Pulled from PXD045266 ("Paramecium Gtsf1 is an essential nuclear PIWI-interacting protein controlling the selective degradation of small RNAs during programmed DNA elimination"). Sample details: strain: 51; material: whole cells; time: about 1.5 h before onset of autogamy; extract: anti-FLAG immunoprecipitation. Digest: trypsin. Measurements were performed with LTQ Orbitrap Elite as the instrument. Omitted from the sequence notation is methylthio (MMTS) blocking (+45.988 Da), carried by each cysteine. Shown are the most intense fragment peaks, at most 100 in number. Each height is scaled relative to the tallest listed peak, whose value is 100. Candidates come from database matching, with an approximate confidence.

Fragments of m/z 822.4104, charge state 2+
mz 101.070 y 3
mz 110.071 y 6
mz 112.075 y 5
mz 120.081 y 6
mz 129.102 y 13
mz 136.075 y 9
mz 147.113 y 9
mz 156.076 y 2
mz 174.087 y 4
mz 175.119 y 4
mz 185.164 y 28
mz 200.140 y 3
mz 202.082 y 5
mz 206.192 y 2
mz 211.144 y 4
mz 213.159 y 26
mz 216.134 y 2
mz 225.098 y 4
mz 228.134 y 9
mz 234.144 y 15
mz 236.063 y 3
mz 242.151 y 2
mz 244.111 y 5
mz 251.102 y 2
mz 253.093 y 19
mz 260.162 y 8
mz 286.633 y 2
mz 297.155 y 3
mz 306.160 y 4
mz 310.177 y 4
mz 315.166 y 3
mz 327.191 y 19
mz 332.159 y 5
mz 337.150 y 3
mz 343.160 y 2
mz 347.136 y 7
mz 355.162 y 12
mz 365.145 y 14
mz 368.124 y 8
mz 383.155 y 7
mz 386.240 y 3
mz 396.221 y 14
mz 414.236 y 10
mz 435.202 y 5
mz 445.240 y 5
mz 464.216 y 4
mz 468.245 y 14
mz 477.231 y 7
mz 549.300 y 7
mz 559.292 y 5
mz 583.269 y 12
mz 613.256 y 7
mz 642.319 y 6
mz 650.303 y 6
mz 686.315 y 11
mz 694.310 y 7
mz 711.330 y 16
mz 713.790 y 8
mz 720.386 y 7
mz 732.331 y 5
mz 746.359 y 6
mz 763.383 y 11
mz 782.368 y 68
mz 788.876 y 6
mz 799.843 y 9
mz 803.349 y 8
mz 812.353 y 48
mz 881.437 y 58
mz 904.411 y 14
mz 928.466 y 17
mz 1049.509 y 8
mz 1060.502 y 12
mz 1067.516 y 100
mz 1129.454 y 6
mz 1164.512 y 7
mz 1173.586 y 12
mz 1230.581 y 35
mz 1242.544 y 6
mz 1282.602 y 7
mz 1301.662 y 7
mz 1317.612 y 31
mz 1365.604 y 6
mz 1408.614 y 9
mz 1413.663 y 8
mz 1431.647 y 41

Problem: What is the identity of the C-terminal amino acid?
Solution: K, lysine.

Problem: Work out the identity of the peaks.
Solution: 101.070 (imm(Q)), 129.102 (y1-H2O), 136.075 (imm(Y)), 147.113 (y1), 174.087 (internal NS-CO), 185.164 (a2), 200.140 (internal LN-CO), 202.082 (internal NS), 213.159 (b2), 228.134 (internal LN), 251.102 (internal SY), 297.155 (internal LNS-H2O), 310.177 (y2), 315.166 (internal LNS), 347.136 (internal NSY-H2O), 365.145 (internal NSY), 386.240 (a4), 396.221 (b4-H2O), 414.236 (b4), 468.245 (y4), 559.292 (b5-H2O), 583.269 (y5), 650.303 (y11-H2O 2+), 694.310 (y6-NH3), 711.330 (y6), 746.359 (b6-NH3), 763.383 (b6), 782.368 (y7), 881.437 (y8), 1049.509 (y9-H2O), 1067.516 (y9), 1230.581 (y10), 1317.612 (y11), 1431.647 (y12)

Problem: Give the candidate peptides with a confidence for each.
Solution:
  VLNSYWVAQDGTYK (confidence 99%)

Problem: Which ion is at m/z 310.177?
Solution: Ion y2 is the peak at m/z 310.177: the last 2 residues (YK), charge 1+.

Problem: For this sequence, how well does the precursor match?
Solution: The m/z calculates to 822.4068, so the error is +4.3 ppm.

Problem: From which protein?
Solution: Ribosomal protein L15 (POCTA_138.1.T0290254, A0A8S1UJJ2, Paramecium octaurelia), residues 115 to 128; it is shared, with other genes numbering 7.

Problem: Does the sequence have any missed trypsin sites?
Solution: No site was missed.